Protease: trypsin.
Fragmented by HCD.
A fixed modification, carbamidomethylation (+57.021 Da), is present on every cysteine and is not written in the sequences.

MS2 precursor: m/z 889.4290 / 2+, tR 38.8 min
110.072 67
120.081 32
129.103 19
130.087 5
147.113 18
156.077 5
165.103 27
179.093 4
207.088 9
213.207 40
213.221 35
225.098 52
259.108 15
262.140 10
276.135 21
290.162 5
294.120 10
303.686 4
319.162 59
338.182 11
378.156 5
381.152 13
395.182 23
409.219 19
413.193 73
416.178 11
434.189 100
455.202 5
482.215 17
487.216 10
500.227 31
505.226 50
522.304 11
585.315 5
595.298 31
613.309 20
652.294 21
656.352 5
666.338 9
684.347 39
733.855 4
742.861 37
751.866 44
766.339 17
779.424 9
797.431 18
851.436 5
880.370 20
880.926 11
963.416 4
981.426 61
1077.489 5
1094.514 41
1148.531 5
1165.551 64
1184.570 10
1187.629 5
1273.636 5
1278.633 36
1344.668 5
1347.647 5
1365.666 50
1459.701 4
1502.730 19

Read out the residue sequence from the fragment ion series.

Taking the precursor at m/z 889.4290 with its charge of 2+, we get a neutral mass of 1776.843 Da.

The y ions, taken from the C-terminus, build up from water plus a proton (19.018):
y1 147.113: +128.095 = K
y2 262.140: +115.027 = D
y3 319.162: +57.022 = G
y4 434.189: +115.027 = a gap consistent with D
y5 505.226: +71.037 = A
y6 652.294: +147.068 = F
y7 766.339: +114.045 = N
y9 981.426: +215.087 = a mass that would fit N + T, or Q + S
y10 1094.514: +113.088 = L/I
y11 1165.551: +71.037 = A
y12 1278.633: +113.082 = L/I
y13 1365.666: +87.033 = S
y14 1502.730: +137.064 = H
Last y -> MH+ (whole peptide): 275.12 = a mass that would fit F + Q, or K + M(+15.99)

For the b series, read from the N-terminus and start from a proton (1.007):
b2 276.135: +275.128 = a mass that would fit F + Q, or K + M(+15.99)
b3 413.193: +137.058 = H
b4 500.227: +87.034 = S
b5 613.309: +113.082 = L/I
b6 684.347: +71.038 = A
b7 797.431: +113.084 = L/I
b(n) 1273.636: +476.205 = residues left unassigned
b(n) 1344.668: +71.032 = A
b(n) 1459.701: +115.033 = a gap consistent with D
Remainder from the last b ion to MH+ minus water: 300.14 = a mass that would fit H + Y, or N + W

Together the steps give <gap 275.128>HSLAL<gap 215.087>NFA<gap 115.033>GDK, with each open stretch written as its mass. L is written for L/I.

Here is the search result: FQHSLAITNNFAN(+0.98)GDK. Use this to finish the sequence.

- FQ: calculated 275.127, observed 275.128
- TN: calculated 215.091, observed 215.087
- N(+0.98): calculated 115.027, observed 115.033
Its calculated mass is 1776.843 Da, and the precursor gives 1776.843.

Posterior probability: 0.99
Explained peaks: 110.072 (imm(H)), 120.081 (imm(F)), 129.103 (y1-H2O), 130.087 (y1-NH3), 147.113 (y1), 207.088 (internal HS-H2O), 225.098 (internal HS), 259.108 (b2-NH3), 262.140 (y2), 276.135 (b2), 319.162 (y3), 338.182 (internal HSL), 395.182 (b3-H2O), 409.219 (internal HSLA), 413.193 (b3), 416.178 (y4-H2O), 434.189 (y4), 482.215 (b4-H2O), 487.216 (y5-H2O), 500.227 (b4), 505.226 (y5), 585.315 (a5), 595.298 (b5-H2O), 613.309 (b5), 652.294 (y6), 656.352 (a6), 666.338 (b6-H2O), 684.347 (b6), 742.861 (y14-H2O^2), 751.866 (y14^2), 766.339 (y7), 779.424 (b7-H2O), 797.431 (b7), 963.416 (y9-H2O), 981.426 (y9), 1077.489 (y10-NH3), 1094.514 (y10), 1148.531 (y11-NH3), 1165.551 (y11), 1273.636 (b11), 1278.633 (y12), 1344.668 (b12), 1347.647 (y13-H2O), 1365.666 (y13), 1459.701 (b13), 1502.730 (y14)